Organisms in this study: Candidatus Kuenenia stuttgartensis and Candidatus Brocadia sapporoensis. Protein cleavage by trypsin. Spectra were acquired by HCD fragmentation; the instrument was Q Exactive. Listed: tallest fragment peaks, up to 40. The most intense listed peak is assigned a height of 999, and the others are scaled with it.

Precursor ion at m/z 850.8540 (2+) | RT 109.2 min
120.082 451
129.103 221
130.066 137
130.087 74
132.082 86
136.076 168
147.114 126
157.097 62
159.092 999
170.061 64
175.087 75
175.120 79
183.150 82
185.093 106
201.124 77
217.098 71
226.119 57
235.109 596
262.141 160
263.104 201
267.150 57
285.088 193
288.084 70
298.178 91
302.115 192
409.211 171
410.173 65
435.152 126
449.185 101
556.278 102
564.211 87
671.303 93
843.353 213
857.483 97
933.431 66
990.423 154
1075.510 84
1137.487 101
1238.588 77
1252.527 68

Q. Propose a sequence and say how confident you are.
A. DFWDFFGDDFFDK, probability 99%

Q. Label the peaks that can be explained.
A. 147.114 is y1+ | 262.141 is y2+ | 409.211 is y3+ | 556.278 is y4+ | 671.303 is y5+ | 843.353 is y7+ | 990.423 is y8+ | 1137.487 is y9+ | 1252.527 is y10+ | 263.104 is b2+ | 449.185 is b3+ | 564.211 is b4+ | 129.103 is y1-H2O+ | 130.087 is y1-NH3+ | 235.109 is a2+ | 288.084 is internal GDD | 302.115 is internal WD | 410.173 is internal DFF | 435.152 is internal FGDD | 120.082 is F immonium | 159.092 is W immonium